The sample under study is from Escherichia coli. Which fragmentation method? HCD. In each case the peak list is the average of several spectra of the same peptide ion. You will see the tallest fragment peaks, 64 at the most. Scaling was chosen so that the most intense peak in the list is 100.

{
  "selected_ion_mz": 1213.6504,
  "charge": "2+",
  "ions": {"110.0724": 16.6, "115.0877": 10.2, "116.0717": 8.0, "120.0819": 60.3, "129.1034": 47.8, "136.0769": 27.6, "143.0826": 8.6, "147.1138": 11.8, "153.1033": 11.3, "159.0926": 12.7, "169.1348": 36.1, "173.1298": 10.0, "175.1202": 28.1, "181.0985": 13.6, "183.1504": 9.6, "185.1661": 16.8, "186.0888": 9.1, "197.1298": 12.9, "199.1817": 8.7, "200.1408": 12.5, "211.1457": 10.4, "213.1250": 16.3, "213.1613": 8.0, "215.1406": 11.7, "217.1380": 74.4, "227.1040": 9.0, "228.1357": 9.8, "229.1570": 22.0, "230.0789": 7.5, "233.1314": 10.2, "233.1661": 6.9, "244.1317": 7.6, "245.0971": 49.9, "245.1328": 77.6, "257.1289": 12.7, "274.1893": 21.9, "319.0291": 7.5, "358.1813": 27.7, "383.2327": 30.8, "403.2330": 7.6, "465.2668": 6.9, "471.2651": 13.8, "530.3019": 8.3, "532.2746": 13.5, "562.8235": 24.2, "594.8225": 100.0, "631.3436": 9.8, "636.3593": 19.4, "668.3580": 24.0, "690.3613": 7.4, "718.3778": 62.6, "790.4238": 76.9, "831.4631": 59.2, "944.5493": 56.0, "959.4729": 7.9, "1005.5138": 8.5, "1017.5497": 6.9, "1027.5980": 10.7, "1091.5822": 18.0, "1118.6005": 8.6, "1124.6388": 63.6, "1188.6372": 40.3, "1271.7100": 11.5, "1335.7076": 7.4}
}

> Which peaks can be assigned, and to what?
F immonium: 120.08
y1: 175.12
y2: 274.19
internal PM(ox)I: 358.18
y3: 403.23
internal PM(ox)II: 471.27
y4: 532.27
y10-CH4SO++: 562.82
y10++: 594.82
y5: 631.34
b12++: 668.36
y6: 718.38
b10-CH4SO: 1027.60
y10-CH4SO: 1124.64
y10: 1188.64
y11-CH4SO: 1271.71
b12: 1335.71

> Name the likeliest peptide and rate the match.
ASAFGKLRIM(ox)FPM(ox)IISVEEVR
Confidence in the match: 95%
Alternatives: ASAFGKLRIM(ox)FP(ox)MIISVEEVR (prob. 5%)

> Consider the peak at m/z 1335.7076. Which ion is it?
Ion: b12. m/z: 1335.7076. Corresponds to the first 12 residues (ASAFGKLRIMFP), charge 1+.

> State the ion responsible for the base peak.
The peak at m/z 594.8225 is y10++: the last 10 residues (PMIISVEEVR), charge 2+.

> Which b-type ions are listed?
b12.

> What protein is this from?
Phosphoenolpyruvate-protein phosphotransferase (ptsI, P08839), residues 380 to 400.